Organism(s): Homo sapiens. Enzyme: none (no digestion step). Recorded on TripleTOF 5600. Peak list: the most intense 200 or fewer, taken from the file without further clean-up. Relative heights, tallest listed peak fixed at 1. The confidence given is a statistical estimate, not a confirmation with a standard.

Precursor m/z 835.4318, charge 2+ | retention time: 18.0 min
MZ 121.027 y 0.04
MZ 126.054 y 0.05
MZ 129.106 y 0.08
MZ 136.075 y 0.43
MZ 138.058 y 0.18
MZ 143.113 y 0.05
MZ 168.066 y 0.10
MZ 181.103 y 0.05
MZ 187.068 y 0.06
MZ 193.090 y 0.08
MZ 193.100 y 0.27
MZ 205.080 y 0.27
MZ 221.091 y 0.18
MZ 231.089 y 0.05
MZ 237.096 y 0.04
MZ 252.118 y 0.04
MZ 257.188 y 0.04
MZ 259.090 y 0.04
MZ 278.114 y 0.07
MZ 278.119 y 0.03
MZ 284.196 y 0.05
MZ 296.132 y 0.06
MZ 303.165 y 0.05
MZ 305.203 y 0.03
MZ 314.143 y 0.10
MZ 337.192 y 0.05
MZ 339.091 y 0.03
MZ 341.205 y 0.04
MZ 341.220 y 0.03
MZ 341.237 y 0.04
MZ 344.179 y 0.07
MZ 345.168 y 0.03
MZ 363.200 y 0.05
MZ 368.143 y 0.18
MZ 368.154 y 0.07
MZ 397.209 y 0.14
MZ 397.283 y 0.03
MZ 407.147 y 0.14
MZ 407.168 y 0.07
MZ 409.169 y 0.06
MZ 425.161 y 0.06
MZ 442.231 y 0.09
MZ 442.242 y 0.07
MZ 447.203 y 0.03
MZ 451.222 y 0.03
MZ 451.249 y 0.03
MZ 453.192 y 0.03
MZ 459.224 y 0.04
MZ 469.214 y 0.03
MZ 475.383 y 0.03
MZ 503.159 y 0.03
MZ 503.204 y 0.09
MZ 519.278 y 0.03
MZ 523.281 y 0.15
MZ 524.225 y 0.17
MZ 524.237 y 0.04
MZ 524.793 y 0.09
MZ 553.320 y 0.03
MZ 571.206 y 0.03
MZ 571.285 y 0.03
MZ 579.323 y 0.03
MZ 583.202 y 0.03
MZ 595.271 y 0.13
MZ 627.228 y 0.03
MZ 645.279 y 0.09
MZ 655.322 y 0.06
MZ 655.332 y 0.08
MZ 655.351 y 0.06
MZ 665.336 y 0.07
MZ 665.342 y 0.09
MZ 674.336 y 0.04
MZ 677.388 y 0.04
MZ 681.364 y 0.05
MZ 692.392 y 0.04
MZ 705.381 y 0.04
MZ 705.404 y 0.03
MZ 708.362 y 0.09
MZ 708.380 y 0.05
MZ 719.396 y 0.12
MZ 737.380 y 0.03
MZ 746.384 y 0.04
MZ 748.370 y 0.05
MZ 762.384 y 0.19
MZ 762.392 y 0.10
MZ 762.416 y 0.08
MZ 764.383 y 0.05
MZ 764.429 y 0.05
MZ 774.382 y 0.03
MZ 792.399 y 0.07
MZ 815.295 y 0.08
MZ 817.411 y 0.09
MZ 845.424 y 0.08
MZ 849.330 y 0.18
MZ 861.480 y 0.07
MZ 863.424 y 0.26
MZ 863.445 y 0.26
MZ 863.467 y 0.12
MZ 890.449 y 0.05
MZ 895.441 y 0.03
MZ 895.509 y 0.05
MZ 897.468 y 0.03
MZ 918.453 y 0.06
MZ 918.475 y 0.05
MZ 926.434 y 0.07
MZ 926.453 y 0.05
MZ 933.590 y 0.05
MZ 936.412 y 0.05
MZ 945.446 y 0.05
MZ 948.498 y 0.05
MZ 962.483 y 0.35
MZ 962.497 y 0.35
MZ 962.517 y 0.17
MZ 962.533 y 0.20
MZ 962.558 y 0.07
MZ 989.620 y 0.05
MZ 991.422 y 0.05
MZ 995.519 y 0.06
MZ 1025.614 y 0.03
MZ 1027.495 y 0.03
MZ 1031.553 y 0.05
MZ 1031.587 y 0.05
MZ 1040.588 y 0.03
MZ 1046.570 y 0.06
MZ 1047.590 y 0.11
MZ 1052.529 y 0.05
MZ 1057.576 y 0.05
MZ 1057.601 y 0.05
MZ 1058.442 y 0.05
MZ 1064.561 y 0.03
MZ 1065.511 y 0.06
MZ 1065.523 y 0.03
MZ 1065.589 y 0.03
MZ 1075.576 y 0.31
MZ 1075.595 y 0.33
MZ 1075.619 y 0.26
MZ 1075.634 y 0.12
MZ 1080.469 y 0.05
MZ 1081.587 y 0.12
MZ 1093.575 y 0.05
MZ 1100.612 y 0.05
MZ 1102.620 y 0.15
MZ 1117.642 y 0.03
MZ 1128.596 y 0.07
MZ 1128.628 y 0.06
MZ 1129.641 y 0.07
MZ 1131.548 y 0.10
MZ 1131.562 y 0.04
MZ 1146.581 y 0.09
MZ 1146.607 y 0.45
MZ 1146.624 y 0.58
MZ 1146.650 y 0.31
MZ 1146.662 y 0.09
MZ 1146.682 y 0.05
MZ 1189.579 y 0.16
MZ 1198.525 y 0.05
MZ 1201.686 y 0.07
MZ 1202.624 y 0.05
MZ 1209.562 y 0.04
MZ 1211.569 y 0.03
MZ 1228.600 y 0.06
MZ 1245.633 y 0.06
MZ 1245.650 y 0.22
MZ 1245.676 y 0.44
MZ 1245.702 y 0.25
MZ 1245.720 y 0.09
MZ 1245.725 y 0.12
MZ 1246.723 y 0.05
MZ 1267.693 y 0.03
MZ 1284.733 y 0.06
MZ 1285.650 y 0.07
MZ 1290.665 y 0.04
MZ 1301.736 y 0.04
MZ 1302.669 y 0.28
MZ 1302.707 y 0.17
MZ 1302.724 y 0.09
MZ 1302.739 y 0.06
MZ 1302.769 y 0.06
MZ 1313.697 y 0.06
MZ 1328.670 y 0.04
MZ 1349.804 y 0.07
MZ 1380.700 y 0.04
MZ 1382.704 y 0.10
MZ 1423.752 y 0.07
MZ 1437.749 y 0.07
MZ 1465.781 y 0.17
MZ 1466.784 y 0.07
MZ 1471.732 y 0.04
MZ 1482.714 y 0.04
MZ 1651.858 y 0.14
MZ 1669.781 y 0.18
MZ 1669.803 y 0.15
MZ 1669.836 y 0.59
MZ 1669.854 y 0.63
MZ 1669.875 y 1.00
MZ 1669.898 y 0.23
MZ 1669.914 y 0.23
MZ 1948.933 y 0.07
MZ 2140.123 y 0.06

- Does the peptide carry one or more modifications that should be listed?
  No.

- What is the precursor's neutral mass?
  By the relation M = (m/z − 1.00728) × 2, M is 1668.849 Da.

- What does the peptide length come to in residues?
  16 residues long.

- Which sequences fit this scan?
  - TPDKVNHAVLAVGYGE [0.99]

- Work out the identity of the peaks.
  immonium Y = 136.075, y2-18 = 187.068, y2 = 205.080, internal GYG = 278.114, internal AVL = 284.196, internal LAVG = 341.220, y3 = 368.143, y4 = 425.161, b4 = 442.231, b5-18 = 523.281, y5 = 524.225, y6 = 595.271, b6 = 655.332, y7 = 708.362, b7-18 = 774.382, b7 = 792.399, b8-18 = 845.424, b8 = 863.445, b9 = 962.497, a10 = 1047.590, b10-18 = 1057.576, b10 = 1075.595, b11-18 = 1128.628, b11-18 isotope = 1129.641, b11 = 1146.624, b12 = 1245.702, b13 = 1302.724, b14 = 1465.781, b14 isotope = 1466.784, y14 = 1471.732, p = 1669.854

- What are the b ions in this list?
  b4, b6, b7, b8, b9, b10, b11, b12, b13 and b14.

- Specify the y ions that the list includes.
  y2, y3, y4, y5, y6, y7 and y14.

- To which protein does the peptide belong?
  Pro-cathepsin H (CTSH, P09668), residues 275 to 290.